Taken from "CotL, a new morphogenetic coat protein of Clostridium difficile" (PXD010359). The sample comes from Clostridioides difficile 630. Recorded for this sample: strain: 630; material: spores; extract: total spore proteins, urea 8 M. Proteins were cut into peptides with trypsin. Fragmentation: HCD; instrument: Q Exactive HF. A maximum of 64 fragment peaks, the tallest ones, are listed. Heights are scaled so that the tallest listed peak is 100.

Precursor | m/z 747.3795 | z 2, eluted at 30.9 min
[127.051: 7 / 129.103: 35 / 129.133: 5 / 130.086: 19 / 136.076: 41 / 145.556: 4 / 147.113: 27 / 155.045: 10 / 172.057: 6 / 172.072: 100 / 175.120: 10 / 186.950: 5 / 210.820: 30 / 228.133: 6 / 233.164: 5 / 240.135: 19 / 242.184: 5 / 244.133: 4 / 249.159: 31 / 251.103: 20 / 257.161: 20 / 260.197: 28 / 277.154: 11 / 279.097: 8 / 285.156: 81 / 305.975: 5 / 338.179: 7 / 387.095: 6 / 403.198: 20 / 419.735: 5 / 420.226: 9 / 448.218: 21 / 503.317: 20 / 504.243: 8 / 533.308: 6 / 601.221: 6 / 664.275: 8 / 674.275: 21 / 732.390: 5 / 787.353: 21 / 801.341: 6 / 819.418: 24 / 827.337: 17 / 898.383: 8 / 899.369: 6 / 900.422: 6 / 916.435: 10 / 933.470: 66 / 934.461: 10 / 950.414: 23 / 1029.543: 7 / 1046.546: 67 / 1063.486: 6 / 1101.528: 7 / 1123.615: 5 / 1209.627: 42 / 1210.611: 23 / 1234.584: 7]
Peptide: GNIYINSNDKDIK
Confidence: 90%
Mods: none | Molecular formula: C64H104N18O23 | Backbone bonds with an ion: 9 of 12 | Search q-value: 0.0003 | Source protein: Rhamnogalacturonase A/B/Epimerase-like pectate lyase domain-containing protein (CD630_30230, Q184L0) | Residues: 405-417 | Organism: Clostridioides difficile | Observed mass: 1492.744 Da | Order taken from the database: G1-N2, N8-D9, K10-D11
Peak labels:
ion	m/z
y1-H2O	129.10
y1-NH3	130.09
Y immonium	136.08
y1	147.11
b2-NH3	155.05
b2	172.07
int NI	228.13
y2-H2O	242.18
int IY-CO	249.16
a3	257.16
y2	260.20
int IY	277.15
b3	285.16
a4	420.23
b4	448.22
y4	503.32
y6	732.39
y7	819.42
y8-NH3	916.44
y8	933.47
y9	1046.55
b10-H2O	1101.53
y10	1209.63
b11	1234.58